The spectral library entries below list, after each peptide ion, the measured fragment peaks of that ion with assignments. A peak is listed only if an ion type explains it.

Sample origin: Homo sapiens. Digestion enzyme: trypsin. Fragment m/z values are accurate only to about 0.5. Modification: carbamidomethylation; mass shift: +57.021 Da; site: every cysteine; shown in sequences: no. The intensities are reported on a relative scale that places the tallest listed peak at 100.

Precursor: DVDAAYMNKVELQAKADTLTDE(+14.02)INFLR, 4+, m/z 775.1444
175.14|20 [y1] 187.11|100 [a2]
215.13|36 [b2] 288.19|16 [y2]
330.14|34 [b3] 373.18|12 [a4]
401.21|20 [b4] 435.28|22 [y3]
472.17|22 [b5] 549.30|88 [y4]
550.28|33 [y4 13C] 662.38|56 [y5]
663.43|24 [y5 13C] 805.49|34 [y6]
875.24|14 [y15²⁺] 920.52|41 [y7]
921.49|21 [y7 13C] 982.46|10 [b18²⁺]
1021.51|29 [y8] 1022.57|18 [y8 13C]
1147.54|28 [b21²⁺] 1236.58|12 [b11]
1237.59|9 [b11 13C] 1350.66|10 [y11]
Confidence: probable, 90%